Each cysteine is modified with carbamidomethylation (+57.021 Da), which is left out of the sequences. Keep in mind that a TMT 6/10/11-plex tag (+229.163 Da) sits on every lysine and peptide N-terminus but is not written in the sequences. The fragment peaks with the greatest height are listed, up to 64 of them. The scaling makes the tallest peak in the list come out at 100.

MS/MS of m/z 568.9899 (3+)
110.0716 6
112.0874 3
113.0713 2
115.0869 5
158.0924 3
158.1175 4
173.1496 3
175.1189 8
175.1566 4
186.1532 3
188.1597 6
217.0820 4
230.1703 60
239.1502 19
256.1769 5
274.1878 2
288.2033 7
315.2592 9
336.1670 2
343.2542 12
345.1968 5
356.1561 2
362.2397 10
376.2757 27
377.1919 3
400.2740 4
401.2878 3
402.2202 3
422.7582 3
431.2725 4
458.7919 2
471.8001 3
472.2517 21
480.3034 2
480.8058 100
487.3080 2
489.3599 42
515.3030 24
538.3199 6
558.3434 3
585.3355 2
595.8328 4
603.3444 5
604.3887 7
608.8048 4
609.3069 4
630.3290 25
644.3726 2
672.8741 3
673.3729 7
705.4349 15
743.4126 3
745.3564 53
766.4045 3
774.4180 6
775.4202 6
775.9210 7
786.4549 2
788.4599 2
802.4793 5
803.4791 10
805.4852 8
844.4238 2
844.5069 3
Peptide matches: {"LGDDDVRTDLK": 0.99}
Modified residues: only the fixed ones | Theoretical neutral mass: 1703.9460 Da | Precursor error: +1.1 ppm | Explained intensity: 72% | Bonds covered: 10 of 10 | Protein match: Caprin-1 (Caprin1, Q60865) | Residues: 157-167 | Residues the ladder does not order: none
Peak identities:
480.8058: y6²⁺
230.1703: tag ion
745.3564: b5
489.3599: y2
376.2757: y1
630.3290: b4
515.3030: b3
472.2517: internal-DVRT
705.4349: y4
343.2542: b1
315.2592: a1
604.3887: y3
538.3199: y7²⁺
256.1769: internal-VR
609.3069: b9²⁺ M+1
400.2740: b2
595.8328: y8²⁺
608.8048: b9²⁺
431.2725: y5²⁺
217.0820: internal-TD
422.7582: y5-NH3²⁺
471.8001: y6-H2O²⁺
112.0874: immonium R-NH3
844.5069: y5-NH3
487.3080: a3
844.4238: b6

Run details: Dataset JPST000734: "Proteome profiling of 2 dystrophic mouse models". The specimen is from Mus musculus. Conditions of this sample: strain: C57BL/6 background; material: tibialis anterior muscle; health: mixed: healthy and Duchenne muscular dystrophy models; time: 16 weeks of age; multiplexed genotypes: wild type, mdx, mdx52 (3 mice each); fraction: IEF fraction 22. Peptides were produced with trypsin as the protease. Tandem mass spectra were obtained on Q Exactive by means of HCD fragmentation.